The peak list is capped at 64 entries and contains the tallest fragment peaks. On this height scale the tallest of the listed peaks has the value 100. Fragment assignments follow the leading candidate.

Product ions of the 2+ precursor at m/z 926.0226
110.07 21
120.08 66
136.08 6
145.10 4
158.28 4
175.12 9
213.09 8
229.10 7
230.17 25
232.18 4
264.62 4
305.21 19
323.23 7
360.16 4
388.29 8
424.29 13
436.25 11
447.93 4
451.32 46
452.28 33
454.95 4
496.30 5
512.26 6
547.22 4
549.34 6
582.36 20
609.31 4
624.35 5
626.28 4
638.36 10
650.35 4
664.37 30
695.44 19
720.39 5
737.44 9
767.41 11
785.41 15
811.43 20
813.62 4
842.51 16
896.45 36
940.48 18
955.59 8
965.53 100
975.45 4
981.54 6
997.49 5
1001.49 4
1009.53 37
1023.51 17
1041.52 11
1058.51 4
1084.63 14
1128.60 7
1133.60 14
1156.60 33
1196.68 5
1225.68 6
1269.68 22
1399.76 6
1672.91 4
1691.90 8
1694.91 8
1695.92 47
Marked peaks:
451.32	y1
582.36	y2
695.44	y3
842.51	y4
955.59	y5
1084.63	y6
1399.76	y8
452.28	b1
638.36	b2
767.41	b3
896.45	b4
1009.53	b5
1156.60	b6
1269.68	b7
424.29	a1
981.54	a5
1128.60	a6
120.08	Imm-F
305.21	whole tag
Best hit: [TMTpro]-FWEELFLMK[TMTpro]
Posterior probability: 99%
Calculated mass: 1850.0298 Da; Error: +0.5 ppm; Intensity explained: 45%; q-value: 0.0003; Taxon: Python bivittatus; Measured neutral mass: 1850.031 Da

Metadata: Species of origin: Python bivittatus. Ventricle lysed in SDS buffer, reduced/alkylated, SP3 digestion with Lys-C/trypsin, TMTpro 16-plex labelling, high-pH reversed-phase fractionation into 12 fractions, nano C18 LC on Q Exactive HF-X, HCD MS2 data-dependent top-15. Recorded for this sample: material: heart ventricle tissue; mixed: pooled feeding timepoints (TMT multiplex). Enzymatic digestion was performed using trypsin. Run on Q Exactive HF-X. Processing: isotope clusters collapsed and converted to charge 1; other peaks left as measured.